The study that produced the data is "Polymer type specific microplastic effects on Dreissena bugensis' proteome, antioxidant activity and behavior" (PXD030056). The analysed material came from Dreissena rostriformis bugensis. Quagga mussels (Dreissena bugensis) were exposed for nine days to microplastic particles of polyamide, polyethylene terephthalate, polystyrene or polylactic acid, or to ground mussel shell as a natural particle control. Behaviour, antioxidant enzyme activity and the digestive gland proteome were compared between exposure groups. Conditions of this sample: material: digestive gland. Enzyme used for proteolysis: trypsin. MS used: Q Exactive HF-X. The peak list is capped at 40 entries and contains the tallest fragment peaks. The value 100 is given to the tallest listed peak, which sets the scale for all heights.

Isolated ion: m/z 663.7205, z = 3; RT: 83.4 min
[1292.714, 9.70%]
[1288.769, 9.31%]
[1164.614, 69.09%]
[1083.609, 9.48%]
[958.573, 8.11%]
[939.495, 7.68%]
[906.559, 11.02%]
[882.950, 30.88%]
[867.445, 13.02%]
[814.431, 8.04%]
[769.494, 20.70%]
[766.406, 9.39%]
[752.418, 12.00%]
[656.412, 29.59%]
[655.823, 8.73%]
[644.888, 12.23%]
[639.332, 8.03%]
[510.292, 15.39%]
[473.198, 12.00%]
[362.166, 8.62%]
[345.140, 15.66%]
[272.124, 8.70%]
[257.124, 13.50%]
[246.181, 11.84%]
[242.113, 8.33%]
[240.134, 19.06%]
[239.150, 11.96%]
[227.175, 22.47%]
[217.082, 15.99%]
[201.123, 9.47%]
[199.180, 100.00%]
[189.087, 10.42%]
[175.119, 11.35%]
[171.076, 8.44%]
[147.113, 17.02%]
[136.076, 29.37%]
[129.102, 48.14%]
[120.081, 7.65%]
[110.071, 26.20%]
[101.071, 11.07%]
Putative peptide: TSAEALKPSVVHITGPLIR
ID confidence: 90%
Formula: C89H153N25O26 | Calculated monoisotopic mass: 1988.1419 Da | Precursor error: -1.1 ppm | Intensity explained: 25% | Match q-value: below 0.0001 | Protein: Uncharacterized protein (DPMN_011176, A0A9D4S1L6) | Protein positions: 16-34 | Neutral mass: 1988.140 Da
Peaks accounted for: 110.071 Imm-H; 171.076 b2-H2O; 175.119 y1; 189.087 b2; 242.113 b3-H2O; 272.124 int. AEA; 644.888 y12^2; 656.412 y6; 769.494 y7; 867.445 b9-H2O; 906.559 y8; 1083.609 b11; 1288.769 y12
Apparently also in the isolation window: IISEQQKPTVDLETYVK (3+), giving 147.113 y1; 227.175 b2; 246.181 y2; 510.292 y4; 639.332 y5; 752.418 y6; 1164.614 y10; 1292.714 y11